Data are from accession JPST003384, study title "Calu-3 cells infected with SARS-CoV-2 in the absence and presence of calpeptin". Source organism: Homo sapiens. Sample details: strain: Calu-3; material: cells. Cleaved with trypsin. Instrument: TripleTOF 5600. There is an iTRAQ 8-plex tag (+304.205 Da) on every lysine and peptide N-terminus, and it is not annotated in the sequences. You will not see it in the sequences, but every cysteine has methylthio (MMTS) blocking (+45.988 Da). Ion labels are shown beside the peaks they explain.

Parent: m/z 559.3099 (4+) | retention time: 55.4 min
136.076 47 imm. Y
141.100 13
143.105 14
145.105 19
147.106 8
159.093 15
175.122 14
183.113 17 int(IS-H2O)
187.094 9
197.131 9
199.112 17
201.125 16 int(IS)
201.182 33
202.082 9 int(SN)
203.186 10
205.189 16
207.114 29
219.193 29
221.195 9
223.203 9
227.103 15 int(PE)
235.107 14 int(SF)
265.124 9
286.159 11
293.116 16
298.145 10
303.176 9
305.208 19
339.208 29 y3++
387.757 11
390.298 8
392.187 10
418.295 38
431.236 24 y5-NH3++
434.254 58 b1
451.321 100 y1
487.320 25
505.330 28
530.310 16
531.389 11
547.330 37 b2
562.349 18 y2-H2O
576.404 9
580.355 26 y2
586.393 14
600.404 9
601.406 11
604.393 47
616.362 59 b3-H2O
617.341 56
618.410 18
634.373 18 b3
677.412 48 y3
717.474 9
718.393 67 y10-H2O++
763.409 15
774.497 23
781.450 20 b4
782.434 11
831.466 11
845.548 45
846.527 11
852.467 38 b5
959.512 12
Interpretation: EISFAYEVLSNPEK
Confidence: almost certain
Modified residues: only the fixed ones
Calculated mass: 2233.2092 Da
Precursor error: +0.6 ppm
Explained intensity: 46%
Cleavages seen: 8 of 13
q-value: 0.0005
Protein: DnaJ homolog subfamily A member 2 (DNAJA2, O60884)
Species: Homo sapiens
Order not fixed by the main ion series: Y6-N11